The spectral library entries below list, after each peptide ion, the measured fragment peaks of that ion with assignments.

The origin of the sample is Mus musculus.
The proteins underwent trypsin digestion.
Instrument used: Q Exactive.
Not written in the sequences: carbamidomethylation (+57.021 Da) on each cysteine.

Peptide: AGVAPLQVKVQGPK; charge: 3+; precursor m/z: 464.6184
• 101.071;34 [a2]
• 102.055;15
• 110.071;16
• 115.087;7
• 116.071;12
• 120.081;43
• 120.295;6
• 127.087;18
• 129.066;31 [b2]
• 129.102;100 [y1-H2O]
• 131.080;5
• 133.061;10
• 136.075;16
• 141.102;21
• 143.082;8
• 143.117;19
• 144.679;6
• 147.113;16 [y1]
• 155.047;6
• 155.081;20
• 157.097;15
• 169.097;25
• 171.112;15
• 175.118;15
• 177.101;7
• 183.112;13
• 183.149;60
• 199.179;11
• 211.143;40
• 226.154;17 [y2-H2O]
• 228.134;41 [b3]
• 233.166;12
• 244.165;39 [y2]
• 282.181;8 [int. APL]
• 301.186;19 [y3]
• 328.692;6
• 339.203;29 [int. PLQ]
• 355.197;8
• 365.228;14
• 384.213;6
• 412.210;8
• 429.245;15 [y4]
• 430.256;7
• 433.264;15
• 498.814;12 [y9++]
• 528.311;22 [y5]
• 547.338;37 [y10++]
• 582.858;15 [y11++]
• 656.411;31 [y6]
• 657.404;10
• 660.165;6
• 755.474;28 [y7]
• 866.506;13 [y8-NH3]
• 883.529;25 [y8]
• 997.626;12
• 1093.645;11
Confidence: almost certain

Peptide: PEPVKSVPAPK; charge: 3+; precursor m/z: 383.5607
• 84.045;19 [imm E-H2O]
• 84.081;77 [imm K-NH3]
• 86.097;60
• 87.055;7
• 92.309;11
• 101.009;4
• 102.055;10 [imm E]
• 104.053;9
• 106.407;5
• 110.071;8
• 116.070;9
• 120.081;11
• 125.121;5
• 127.086;5
• 129.102;100 [y1-H2O]
• 130.086;9 [y1-NH3]
• 136.075;28
• 141.102;8
• 147.112;29 [y1]
• 155.081;22
• 159.112;9
• 169.096;11
• 169.133;23
• 173.073;5
• 175.118;9
• 180.114;7
• 181.096;7
• 181.324;6
• 181.340;8
• 183.149;5
• 197.128;14
• 199.107;35 [a2]
• 206.631;6 [y4++]
• 226.154;13 [y2-H2O]
• 227.102;38 [b2]
• 240.172;5
• 244.164;76 [y2]
• 268.164;9 [int. VPA]
• 277.956;6
• 315.201;8 [y3]
• 324.152;8 [b3]
• 355.279;10
• 412.253;31 [y4]
• 461.786;6 [y9++]
• 501.260;6
• 528.326;5
• 598.355;5 [y6]
• 627.915;5
• 667.338;7
• 690.088;6
• 851.461;6
Confidence: almost certain

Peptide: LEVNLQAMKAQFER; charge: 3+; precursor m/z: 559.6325
• 120.080;27 [imm F]
• 129.102;68
• 133.086;21
• 136.075;29
• 149.955;14
• 159.091;16
• 161.669;13
• 175.118;41 [y1]
• 181.796;32
• 181.814;31
• 183.112;22
• 197.128;19
• 198.128;18
• 200.138;31
• 214.118;24
• 215.139;100 [a2]
• 228.133;30
• 242.148;25
• 243.133;53 [b2]
• 249.935;17
• 327.203;20 [int. VNL]
• 339.166;23
• 352.515;21
• 380.961;21
• 453.031;20
• 470.519;24
• 500.593;24
• 650.322;63 [y5]
• 679.648;22
• 711.314;23
• 778.411;30 [y6]
• 779.425;27
• 793.317;25
• 909.454;35 [y7]
• 980.058;28
• 980.496;57 [y8]
• 1108.551;39 [y9]
Confidence: almost certain